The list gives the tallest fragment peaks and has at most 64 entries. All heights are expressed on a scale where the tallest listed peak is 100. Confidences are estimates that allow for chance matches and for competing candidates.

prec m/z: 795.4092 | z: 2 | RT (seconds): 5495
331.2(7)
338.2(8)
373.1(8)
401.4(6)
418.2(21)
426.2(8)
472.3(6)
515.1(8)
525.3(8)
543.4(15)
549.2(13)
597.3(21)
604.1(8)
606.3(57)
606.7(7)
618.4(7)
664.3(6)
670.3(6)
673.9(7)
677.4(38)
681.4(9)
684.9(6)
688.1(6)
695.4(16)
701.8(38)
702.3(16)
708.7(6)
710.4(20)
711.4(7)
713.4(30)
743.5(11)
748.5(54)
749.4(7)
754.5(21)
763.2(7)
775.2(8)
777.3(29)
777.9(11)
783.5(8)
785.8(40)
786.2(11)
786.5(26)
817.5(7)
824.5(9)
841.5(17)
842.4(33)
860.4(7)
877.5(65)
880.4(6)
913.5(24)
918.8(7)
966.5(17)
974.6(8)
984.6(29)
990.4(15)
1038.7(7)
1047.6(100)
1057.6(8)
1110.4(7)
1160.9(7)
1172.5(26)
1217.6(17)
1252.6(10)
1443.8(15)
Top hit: AVSDGLGLEAAGMSLAK [confident, 99%]
Modifications: none; Chemical formula: C67H116N18O24S; Monoisotopic mass: 1588.8131 Da; Bond coverage: 12 of 16; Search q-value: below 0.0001; Measured neutral mass: 1588.804 Da; Order not fixed by the main ion series: A1-V2, S3-D4, G5-L6, L15-A16
Fragment annotation: 331.2 [y3], 418.2 [y4], 549.2 [y5], 606.3 [y6], 677.4 [y7], 748.5 [y8], 877.5 [y9], 990.4 [y10], 1047.6 [y11], 1217.6 [y13], 710.4 [y15²⁺], 373.1 [b4], 543.4 [b6], 713.4 [b8], 842.4 [b9], 913.5 [b10], 984.6 [b11], 1172.5 [b13], 1443.8 [b16], 401.4 [y4-NH3], 860.4 [y9-NH3], 525.3 [b6-H2O], 695.4 [b8-H2O], 824.5 [b9-H2O], 966.5 [b11-H2O], 786.5 [precursor-H2O²⁺], 749.4 [y8 isotope]

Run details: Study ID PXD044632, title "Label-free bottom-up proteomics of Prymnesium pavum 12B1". Sample origin: Prymnesium parvum. Sample conditions: strain: 12B1; material: lyophilized cell pellet; extract: tryptic peptides (urea/SDS lysate). Proteolytic enzyme: trypsin. Spectra from Orbitrap Fusion, fragmentation method CID. Low-resolution MS/MS; allow 0.5 m/z on fragment masses.